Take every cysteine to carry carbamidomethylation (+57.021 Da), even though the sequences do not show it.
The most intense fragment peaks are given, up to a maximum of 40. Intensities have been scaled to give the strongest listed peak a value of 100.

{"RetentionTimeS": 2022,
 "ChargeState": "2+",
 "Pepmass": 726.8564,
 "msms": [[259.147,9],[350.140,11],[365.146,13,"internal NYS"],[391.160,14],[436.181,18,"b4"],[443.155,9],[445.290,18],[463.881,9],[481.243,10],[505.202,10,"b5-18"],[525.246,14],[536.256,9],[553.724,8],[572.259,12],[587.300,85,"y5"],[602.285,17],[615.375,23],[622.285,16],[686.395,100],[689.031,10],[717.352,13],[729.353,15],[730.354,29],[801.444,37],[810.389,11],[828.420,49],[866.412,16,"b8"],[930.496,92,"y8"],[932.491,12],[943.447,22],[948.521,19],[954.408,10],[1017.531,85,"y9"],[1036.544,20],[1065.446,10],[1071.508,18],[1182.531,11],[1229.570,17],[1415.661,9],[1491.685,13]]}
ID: SANYSPFVPVDEK
How sure: favoured
Neutral mass: 1451.698 Da

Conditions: Sample source (organism): Flavobacterium johnsoniae. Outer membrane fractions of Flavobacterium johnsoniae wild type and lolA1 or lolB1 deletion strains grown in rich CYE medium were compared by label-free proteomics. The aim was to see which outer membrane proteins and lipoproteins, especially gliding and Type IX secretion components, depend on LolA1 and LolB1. Enzyme used for proteolysis: trypsin. MS used: timsTOF Pro.